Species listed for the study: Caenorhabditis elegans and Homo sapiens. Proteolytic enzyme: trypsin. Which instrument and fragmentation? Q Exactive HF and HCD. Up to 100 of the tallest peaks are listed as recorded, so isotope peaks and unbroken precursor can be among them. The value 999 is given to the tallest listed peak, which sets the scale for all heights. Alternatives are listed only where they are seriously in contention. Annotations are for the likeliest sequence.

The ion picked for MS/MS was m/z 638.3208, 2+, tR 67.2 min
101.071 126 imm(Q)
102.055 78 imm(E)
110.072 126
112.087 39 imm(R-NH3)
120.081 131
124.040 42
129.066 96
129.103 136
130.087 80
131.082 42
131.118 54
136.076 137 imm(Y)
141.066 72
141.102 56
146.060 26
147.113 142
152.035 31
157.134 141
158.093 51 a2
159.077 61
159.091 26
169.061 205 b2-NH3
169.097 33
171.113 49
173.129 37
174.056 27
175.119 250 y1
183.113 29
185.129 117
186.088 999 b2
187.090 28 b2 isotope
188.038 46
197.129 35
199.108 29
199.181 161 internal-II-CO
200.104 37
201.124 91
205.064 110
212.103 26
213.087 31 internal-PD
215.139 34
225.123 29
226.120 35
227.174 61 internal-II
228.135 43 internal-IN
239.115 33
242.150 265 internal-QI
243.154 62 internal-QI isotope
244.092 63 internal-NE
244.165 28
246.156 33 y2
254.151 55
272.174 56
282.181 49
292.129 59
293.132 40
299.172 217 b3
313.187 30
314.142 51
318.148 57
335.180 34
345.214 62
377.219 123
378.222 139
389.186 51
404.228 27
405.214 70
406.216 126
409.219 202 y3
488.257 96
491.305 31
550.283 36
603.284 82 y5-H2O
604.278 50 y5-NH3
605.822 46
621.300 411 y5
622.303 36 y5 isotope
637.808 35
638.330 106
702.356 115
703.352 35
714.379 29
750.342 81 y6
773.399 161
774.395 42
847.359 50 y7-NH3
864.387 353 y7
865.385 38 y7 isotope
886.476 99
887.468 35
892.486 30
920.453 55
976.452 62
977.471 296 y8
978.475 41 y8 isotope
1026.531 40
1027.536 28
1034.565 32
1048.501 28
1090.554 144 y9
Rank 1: GQIINEPDYAR (0.99)
Modified residues: none
Elemental formula: C55H86N16O19
Monoisotopic mass: 1274.6255 Da
Precursor mass error: +1.2 ppm
Backbone bonds with an ion: 8 of 10
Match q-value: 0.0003
Taxon: Caenorhabditis elegans
Order not shown by the fragments: G1-Q2, P7-D8